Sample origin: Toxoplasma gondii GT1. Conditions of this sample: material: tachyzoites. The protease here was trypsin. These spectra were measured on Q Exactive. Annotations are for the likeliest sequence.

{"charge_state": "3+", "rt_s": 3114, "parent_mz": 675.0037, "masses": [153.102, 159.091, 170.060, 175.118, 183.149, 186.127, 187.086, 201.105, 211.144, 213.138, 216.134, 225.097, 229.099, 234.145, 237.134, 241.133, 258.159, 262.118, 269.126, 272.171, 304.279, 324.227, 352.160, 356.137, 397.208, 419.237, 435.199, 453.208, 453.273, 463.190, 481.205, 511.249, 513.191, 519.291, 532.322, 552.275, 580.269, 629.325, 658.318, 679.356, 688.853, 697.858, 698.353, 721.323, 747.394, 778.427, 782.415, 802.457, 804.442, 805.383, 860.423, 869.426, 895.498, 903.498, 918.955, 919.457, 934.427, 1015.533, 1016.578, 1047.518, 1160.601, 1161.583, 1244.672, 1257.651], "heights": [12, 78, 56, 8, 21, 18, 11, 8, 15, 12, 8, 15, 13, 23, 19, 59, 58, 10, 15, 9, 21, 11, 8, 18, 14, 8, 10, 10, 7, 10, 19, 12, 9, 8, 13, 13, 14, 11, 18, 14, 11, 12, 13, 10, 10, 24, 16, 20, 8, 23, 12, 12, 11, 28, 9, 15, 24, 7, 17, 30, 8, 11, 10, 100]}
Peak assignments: 159.091: immonium W; 183.149: int. PL-CO; 211.144: int. PL; 216.134: y2-H2O+; 234.145: y2+; 237.134: int. VH; 258.159: a2+; 262.118: int. FN; 324.227: int. PLL; 352.160: int. DVH; 397.208: y3+; 453.273: int. PLLE; 481.205: int. EDVH; 511.249: y4+; 629.325: y10++; 658.318: y5+; 688.853: y11-H2O++; 697.858: y11++; 747.394: y12++; 805.383: y6+; 860.423: y14-H2O++; 869.426: y14++; 918.955: y15++; 919.457: y15++ isotope; 934.427: y7+; 1047.518: y8+; 1160.601: y9+; 1257.651: y10+
Possible identities:
- WVEDVHPLLEFFNYSK, very strong
Mods: none | Calculated mass: 2021.9887 Da | Precursor mass error: +0.3 ppm | Intensity explained: 52% | From protein: Uncharacterized protein (TGGT1_230940, S7V277) | Residues: 95-110 | Protein's organism: Toxoplasma gondii | Order not fixed by the main ion series: E3-D4, S15-K16